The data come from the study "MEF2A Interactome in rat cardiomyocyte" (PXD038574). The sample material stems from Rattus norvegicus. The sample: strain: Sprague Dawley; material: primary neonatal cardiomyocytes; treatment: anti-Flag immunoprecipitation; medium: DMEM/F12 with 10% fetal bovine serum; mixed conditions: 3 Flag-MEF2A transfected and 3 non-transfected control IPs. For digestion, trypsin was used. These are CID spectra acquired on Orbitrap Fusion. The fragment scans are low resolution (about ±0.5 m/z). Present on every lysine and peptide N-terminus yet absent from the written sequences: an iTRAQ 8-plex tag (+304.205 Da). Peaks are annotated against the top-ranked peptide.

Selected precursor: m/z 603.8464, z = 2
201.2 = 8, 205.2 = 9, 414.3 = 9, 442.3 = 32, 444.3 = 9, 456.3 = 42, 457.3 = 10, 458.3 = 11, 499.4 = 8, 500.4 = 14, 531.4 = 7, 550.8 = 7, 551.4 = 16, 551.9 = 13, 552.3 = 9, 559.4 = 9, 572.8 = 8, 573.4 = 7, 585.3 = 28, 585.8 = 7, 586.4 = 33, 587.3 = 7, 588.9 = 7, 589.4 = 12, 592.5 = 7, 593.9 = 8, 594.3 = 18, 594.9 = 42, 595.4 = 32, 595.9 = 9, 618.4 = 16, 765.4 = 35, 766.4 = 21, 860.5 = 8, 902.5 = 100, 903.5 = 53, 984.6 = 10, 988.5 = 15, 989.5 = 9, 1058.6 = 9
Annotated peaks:
precursor-H2O 2+: 594.9
y7: 765.4
b1: 442.3
y7 13C: 766.4
y6: 618.4
b2: 589.4
a1: 414.3
b5: 860.5
y5: 531.4
Best candidate: HFSLAATR
ID confidence: secure
Alternative assignments: none
Modifications: only the fixed ones
Molecular formula: C47[13C]7H87N16[15N]O14
Theoretical neutral mass: 1205.6824 Da
Explained intensity: 25%
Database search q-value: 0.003
Protein's organism: Rattus norvegicus
Order taken from the database: L4-A5, A6-R8